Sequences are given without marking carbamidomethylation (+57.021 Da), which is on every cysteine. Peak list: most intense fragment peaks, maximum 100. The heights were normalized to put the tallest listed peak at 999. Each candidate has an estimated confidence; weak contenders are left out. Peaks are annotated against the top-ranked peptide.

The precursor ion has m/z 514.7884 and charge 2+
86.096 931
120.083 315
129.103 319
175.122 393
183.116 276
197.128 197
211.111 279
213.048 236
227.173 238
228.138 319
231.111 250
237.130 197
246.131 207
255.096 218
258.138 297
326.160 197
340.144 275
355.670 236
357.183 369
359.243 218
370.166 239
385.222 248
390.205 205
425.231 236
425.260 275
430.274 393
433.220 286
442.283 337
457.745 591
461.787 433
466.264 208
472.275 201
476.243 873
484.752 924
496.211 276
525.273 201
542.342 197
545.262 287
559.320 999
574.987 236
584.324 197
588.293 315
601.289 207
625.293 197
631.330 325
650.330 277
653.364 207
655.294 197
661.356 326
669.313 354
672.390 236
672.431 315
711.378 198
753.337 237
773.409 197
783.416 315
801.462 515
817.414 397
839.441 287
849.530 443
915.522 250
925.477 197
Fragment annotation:
y1 +R: 175.122
y3 +AL: 359.243
y4 +A: 430.274
y5 +E: 559.320
y7 +EI: 801.462
b2 +LN: 228.138
b3 +E: 357.183
b2-17: 211.111
L/I immonium: 86.096
Suggested sequence: LNEIEAALR
Confidence in the match: very high, 99%
Alternatives: none
Modifications: none
Chemical formula: C44H77N13O15
Calculated mass: 1027.5662 Da
Protein: [F-actin]-monooxygenase MICAL1 (MICAL1, Q8TDZ2)
Location: 935-943
Residues whose order the peaks leave open: L1-N2, A7-L8

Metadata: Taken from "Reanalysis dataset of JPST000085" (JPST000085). Sample organism: Homo sapiens. Experimental condition: strain: 585A1 induced pluripotent stem cell line; material: cells. The digestion used trypsin. Analysis was carried out on TripleTOF 5600.